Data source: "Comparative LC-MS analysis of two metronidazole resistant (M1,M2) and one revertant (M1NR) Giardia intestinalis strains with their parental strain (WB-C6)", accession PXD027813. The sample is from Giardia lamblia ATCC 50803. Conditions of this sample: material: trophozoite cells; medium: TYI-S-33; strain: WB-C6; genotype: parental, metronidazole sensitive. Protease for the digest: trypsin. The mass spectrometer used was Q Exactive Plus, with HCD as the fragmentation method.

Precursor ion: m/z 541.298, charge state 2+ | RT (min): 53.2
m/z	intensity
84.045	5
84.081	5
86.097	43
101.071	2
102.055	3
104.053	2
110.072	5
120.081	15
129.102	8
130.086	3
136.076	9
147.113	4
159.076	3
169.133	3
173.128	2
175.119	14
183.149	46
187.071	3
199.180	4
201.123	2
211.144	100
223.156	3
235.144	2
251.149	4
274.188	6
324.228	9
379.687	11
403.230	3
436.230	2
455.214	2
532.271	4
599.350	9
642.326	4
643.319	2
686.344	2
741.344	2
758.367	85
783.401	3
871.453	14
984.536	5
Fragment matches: 84.045 immonium E-H2O | 86.097 immonium L/I | 102.055 immonium E | 175.119 y1 | 183.149 a2 | 211.144 b2 | 324.228 b3 | 379.687 y6²⁺ | 403.230 y3 | 436.230 y7²⁺ | 455.214 internal-PEEV | 532.271 y4 | 741.344 y6-NH3 | 758.367 y6 | 871.453 y7 | 984.536 y8
Suggested sequence: PLIPEEVER
Certainty: very strong, 99%
Mods: none; Elemental formula: C48H80N12O16; Calculated mass: 1080.5815 Da; Share of listed intensity explained: 77%; Protein's organism: Giardia intestinalis; Observed mass: 1080.581 Da